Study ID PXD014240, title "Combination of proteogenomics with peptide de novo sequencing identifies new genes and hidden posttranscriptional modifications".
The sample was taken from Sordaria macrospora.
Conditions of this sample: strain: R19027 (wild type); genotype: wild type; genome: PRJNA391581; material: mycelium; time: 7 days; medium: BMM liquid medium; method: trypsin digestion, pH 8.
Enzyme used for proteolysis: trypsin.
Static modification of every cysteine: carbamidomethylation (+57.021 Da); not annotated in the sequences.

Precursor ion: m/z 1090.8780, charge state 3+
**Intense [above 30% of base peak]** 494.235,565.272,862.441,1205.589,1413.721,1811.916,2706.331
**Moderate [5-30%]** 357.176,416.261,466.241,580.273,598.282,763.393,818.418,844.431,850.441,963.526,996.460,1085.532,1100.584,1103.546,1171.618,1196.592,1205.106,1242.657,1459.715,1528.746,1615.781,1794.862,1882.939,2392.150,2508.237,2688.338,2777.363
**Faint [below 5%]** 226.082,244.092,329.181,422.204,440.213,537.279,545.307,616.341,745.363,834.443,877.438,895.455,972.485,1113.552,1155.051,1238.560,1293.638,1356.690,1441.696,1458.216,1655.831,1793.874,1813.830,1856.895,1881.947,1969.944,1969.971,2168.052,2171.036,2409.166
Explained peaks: nothing assigned
Best match: unknown